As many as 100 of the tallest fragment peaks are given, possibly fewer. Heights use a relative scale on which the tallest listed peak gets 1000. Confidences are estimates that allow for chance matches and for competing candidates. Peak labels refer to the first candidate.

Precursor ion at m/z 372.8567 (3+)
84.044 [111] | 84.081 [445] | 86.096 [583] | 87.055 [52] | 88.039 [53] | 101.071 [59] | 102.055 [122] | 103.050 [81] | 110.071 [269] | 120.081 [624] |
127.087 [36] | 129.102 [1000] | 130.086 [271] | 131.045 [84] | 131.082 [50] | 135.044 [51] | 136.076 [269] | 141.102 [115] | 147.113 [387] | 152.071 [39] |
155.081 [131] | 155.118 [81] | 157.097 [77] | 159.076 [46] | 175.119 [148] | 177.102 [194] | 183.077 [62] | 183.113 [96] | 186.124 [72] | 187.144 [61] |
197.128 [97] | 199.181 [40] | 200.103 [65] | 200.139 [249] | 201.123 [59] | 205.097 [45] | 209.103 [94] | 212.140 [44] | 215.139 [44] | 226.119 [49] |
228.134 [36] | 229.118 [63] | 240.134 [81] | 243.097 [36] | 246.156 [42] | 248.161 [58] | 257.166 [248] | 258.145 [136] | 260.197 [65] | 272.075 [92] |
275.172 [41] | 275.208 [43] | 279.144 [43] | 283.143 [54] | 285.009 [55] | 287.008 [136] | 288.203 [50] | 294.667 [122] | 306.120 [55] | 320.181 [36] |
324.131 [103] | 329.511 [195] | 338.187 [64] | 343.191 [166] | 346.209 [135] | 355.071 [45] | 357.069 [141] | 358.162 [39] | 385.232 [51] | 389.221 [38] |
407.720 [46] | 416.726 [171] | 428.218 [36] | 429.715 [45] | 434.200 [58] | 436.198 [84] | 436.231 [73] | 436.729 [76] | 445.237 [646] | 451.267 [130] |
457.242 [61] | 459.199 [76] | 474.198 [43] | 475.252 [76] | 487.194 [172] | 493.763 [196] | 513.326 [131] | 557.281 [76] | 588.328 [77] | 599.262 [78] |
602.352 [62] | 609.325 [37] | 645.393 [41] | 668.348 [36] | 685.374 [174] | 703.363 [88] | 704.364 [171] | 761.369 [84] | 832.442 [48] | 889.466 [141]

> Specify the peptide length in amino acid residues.
Peptide length = 9 residues.

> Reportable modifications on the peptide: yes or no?
Yes. What should be reported: acetylation on the N-terminus and carbamidomethylation on C8.

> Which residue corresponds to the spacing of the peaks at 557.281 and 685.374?
The interval measures 128.093 and matches lysine (K), residue mass 128.095.

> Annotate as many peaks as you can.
[(557.28, "y4"), (279.14, "y4^2+"), (685.37, "y5"), (343.19, "y5^2+"), (832.44, "y6"), (416.73, "y6^2+"), (889.47, "y7"), (445.24, "y7^2+"), (668.35, "y5-17"), (200.10, "a2"), (84.08, "imm(K-17)"), (86.10, "imm(L/I)"), (87.06, "imm(N)"), (110.07, "imm(H)"), (120.08, "imm(F)")]

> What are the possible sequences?
(ac)-ANGFKHKC(cam)I
Estimated confidence: 85%

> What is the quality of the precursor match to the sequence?
Using the theoretical m/z of 372.8588, one obtains an error of -5.7 ppm.

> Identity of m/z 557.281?
The ion observed at m/z 557.281 is y4. It represents the last 4 residues (HKCI), charge 1+.

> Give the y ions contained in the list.
y4, y5, y6 and y7.